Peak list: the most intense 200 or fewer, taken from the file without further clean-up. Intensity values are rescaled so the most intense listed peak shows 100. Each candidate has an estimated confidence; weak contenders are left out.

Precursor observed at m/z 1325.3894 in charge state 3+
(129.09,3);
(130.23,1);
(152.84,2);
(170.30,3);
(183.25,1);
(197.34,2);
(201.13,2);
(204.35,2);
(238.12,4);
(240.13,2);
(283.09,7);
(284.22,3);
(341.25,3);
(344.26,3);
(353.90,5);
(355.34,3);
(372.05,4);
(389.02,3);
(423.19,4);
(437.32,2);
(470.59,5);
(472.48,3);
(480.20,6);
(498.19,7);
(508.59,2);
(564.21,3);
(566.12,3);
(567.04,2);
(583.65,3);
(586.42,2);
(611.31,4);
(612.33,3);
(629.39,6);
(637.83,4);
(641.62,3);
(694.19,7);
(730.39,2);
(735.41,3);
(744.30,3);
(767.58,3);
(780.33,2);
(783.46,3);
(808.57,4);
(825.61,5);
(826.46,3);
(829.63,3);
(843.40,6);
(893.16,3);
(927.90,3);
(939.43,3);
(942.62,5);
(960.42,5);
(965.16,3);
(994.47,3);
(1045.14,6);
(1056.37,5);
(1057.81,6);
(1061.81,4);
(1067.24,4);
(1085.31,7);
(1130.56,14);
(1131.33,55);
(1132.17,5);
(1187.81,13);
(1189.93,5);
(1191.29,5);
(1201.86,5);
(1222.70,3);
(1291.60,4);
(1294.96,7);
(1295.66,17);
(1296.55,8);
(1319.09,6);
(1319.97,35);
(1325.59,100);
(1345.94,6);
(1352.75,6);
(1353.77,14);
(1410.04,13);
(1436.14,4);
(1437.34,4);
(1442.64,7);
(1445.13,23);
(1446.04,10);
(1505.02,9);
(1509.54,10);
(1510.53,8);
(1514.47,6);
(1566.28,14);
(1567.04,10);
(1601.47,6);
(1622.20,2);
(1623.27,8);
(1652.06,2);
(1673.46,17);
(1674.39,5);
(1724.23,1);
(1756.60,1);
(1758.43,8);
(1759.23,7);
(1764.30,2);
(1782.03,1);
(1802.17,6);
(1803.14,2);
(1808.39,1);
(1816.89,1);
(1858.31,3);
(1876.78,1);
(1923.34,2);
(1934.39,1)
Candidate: EGNASGITLLEALDCIIPPQRPTNKPLRLPLQ[+0.9840]DVYK (65%); alternatively EGNASGITLLEALDCIIPPQRPTN[+0.9840]KPLRLPLQDVYK (5%)
Positional isomers that this scan does not fully resolve.
Marked peaks under the best match:
mz,ion
1131.33,y19++
1187.81,y20++
1295.66,y22++
1410.04,y24++
1445.13,y25++
1566.28,y27++
1623.27,y28++
1673.46,y29++
1758.43,y31++
1802.17,y32++
1201.86,y32+++
1923.34,y35++
372.05,b4+
629.39,b7+
730.39,b8+
843.40,b9+
1085.31,b11+
129.09,y1-H2O+
283.09,b3-H2O+
498.19,b6-H2O+
611.31,b7-H2O+
939.43,b10-NH3+

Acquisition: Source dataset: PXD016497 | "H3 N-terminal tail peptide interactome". The material is from Xenopus laevis. Experimental condition: material: egg extract; extract: biotinylated H3.3 N-terminal tail peptide pull-down, streptavidin beads. Digestion of the proteins employed trypsin. The mass spectrometer used was Orbitrap Fusion, with HCD as the fragmentation method. Low-resolution MS/MS; allow 0.5 m/z on fragment masses.